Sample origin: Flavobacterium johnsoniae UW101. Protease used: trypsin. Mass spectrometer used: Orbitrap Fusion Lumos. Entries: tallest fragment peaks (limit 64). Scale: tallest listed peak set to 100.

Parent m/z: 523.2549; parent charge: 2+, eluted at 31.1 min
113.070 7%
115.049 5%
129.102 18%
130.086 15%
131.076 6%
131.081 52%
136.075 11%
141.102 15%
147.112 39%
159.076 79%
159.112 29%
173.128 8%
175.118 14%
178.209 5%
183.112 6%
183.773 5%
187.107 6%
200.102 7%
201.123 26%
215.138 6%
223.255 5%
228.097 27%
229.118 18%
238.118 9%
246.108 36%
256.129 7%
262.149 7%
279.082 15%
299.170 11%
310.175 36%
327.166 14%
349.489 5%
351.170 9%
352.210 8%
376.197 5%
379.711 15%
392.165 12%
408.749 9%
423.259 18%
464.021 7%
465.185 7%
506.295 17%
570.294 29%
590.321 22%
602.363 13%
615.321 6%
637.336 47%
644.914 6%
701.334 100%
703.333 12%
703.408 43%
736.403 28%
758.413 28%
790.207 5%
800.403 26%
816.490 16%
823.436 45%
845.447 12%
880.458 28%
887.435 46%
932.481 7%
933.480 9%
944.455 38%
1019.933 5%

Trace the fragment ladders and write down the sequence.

The neutral mass of the precursor (m/z 523.2549, 2+) is 1044.495 Da.

y series, read from the C-terminus, starting from water plus a proton (19.018):
y1 147.112: +128.094 = K
y2 310.175: +163.063 = Y
y3 423.259: +113.084 = L/I
y4 570.294: +147.035 = M(+15.99)
y5 701.334: +131.040 = M
y6 800.403: +99.069 = V
y7 887.435: +87.032 = S
y8 944.455: +57.020 = G
From the end of the y ladder to the whole peptide (MH+): 101.05 = T

b ladder, read from the N-terminal end, beginning with a proton (1.007):
b2 159.076: +158.069 = a gap (could be A + S, or G + T, in either order)
b3 246.108: +87.032 = S

The matching peptide is TGSVMM(ox)LYK; 1044.498 Da is its calculated mass. The steps do not tell L from I, so the letters chosen there are not shown by the ladders.

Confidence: 98%
Peaks accounted for:
mz,ion
129.102,y1-18
130.086,y1-17
131.081,a2
136.075,imm Y
147.112,y1
159.076,b2
159.112,SV-28 internal
187.107,SV internal
228.097,b3-18
246.108,b3
279.082,MM(ox) internal
310.175,y2
327.166,b4-18
351.170,y5^2
392.165,MM(ox)L internal
423.259,y3
465.185,SVMM(ox) internal
506.295,y4-64
570.294,y4
637.336,y5-64
701.334,y5
736.403,y6-64
800.403,y6
823.436,y7-64
880.458,y8-64
887.435,y7
944.455,y8
Further peaks fit a co-eluting peptide: LSSPATLNSR [z=2] - y1 175.118, b2 201.123, y2 262.149, y5 590.321, y7 758.413, y8 845.447, y9 932.481